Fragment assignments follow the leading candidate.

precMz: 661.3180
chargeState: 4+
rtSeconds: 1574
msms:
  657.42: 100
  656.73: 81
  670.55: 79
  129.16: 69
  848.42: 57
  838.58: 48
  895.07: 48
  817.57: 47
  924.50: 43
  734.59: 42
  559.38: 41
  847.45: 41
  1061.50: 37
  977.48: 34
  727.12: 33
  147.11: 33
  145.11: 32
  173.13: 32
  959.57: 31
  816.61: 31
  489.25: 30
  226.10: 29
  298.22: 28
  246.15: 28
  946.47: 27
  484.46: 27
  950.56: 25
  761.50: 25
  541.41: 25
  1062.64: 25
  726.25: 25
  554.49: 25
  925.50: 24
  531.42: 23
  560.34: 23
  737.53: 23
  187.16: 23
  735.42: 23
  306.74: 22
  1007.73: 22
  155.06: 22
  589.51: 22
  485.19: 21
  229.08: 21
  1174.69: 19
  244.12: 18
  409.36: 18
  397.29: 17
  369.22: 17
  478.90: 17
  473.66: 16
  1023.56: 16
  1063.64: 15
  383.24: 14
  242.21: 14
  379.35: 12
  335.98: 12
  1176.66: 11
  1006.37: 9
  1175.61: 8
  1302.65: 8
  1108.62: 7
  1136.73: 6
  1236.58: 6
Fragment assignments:
147.11 y1 +K
559.38 y5
817.57 y7 +EE
409.36 y7²⁺
946.47 y8 +E
473.66 y8²⁺
1061.50 y9 +D
531.42 y9²⁺
1302.65 y11 +QL
895.07 y15²⁺
838.58 y21³⁺
306.74 b5²⁺
670.55 b11²⁺
734.59 b12²⁺ +Q
848.42 b14²⁺ +LD
977.48 b16²⁺ +EE
129.16 y1-H2O
485.19 y4-NH3 or b8²⁺
541.41 b9²⁺ or y5-H2O
1174.69 y10 or y20-H2O²⁺
656.73 precursor-H2O⁴⁺
1062.64 y9+i
Sequences that fit:
* KM[+15.9949]QAHIQDLEEQLDEEEGARQK isolated at M+1 - 0.90
Modifications: oxidation on M2; Molecular formula: C108H177N33O42S; Backbone bonds with an ion: 11 of 21; From protein: Myosin-10 (Myh10, Q61879); Residues: 947-968; Order not shown by the fragments: M2-H5, I6-Q7, D8-E11, G18-Q21

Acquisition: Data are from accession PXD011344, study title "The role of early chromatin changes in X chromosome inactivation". Sample species: Mus musculus. The sample: strain: TX1072 female embryonic stem cell line or derived clone; material: embryonic stem cell nuclear extract; extract: anti-FLAG immunoprecipitation, on-bead digest. Enzyme used for proteolysis: trypsin. Setup: Orbitrap Fusion, HCD. Fragment masses are of low resolution, good to about 0.5 m/z.